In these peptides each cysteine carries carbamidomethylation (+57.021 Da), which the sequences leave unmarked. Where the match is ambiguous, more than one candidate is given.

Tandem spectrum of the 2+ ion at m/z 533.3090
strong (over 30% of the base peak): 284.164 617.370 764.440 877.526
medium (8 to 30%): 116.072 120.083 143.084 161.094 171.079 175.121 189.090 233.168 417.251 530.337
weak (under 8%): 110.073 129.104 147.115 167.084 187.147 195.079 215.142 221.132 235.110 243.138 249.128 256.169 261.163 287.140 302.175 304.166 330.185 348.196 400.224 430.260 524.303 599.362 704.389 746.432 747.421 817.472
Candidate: STIFSLLER - 0.99
Formula: C48H80N12O15
Share of listed intensity explained: 88%
Bonds covered: 7 of 8
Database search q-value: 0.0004
Observed mass: 1064.603 Da
Fragment ions: 175.121 y(1) | 304.166 y(2) | 417.251 y(3) | 530.337 y(4) | 617.370 y(5) | 764.440 y(6) | 877.526 y(7) | 189.090 b(2) | 302.175 b(3) | 287.140 y(2)-NH3 | 400.224 y(3)-NH3 | 599.362 y(5)-H2O | 746.432 y(6)-H2O | 430.260 y(7)-H2O^2 | 171.079 b(2)-H2O | 284.164 b(3)-H2O | 161.094 a(2) | 524.303 p-H2O^2 | 187.147 internal TI-CO | 215.142 internal TI | 233.168 internal IF-CO | 235.110 internal FS | 243.138 internal LE | 261.163 internal IF | 330.185 internal IFS-H2O | 348.196 internal IFS | 120.083 Imm-F

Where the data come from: Sample conditions: material: bacterial cells; medium: meat simulation medium; time: exponential growth phase. The enzyme used for digestion was trypsin. The instrument was Q Exactive HF-X, and the fragmentation method was HCD.